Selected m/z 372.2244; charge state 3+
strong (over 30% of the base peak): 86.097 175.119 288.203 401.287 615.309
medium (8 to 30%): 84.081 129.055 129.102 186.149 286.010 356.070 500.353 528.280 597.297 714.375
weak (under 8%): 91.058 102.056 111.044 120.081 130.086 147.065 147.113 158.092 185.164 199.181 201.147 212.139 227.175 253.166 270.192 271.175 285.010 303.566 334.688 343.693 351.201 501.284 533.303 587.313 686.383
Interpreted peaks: 175.119 -> y1 +R; 288.203 -> y2 +L; 401.287 -> y3 +L; 201.147 -> y3^2; 500.353 -> y4 +V; 501.284 -> y8^2; 270.192 -> b2 +IR; 528.280 -> b4 +EE; 615.309 -> b5 +S; 714.375 -> b6 +V; 158.092 -> y1-17; 271.175 -> y2-17; 253.166 -> b2-17; 597.297 -> b5-18; 587.313 -> a5; 686.383 -> a6; 199.181 -> internal LL-28; 227.175 -> internal LL; 86.097 -> L/I immonium; 102.056 -> E immonium
Plausible peptides:
1. IREESVLLR 0.99
Modifications: none
Molecular formula: C48H87N15O15
Theoretical neutral mass: 1113.6506 Da
Precursor error: +0.7 ppm
Bonds covered: 7 of 8
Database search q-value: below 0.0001
Organism: Bos taurus
Neutral mass: 1113.651 Da
Order not fixed by the main ion series: none

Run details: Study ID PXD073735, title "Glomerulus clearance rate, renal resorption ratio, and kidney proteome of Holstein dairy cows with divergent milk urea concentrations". Organism of origin: Bos taurus. Sample details: strain: German Holstein; material: kidney cortex and medulla; medium: total mixed ration, 15% crude protein. Proteolytic enzyme: trypsin. The peptides were measured on Q Exactive HF.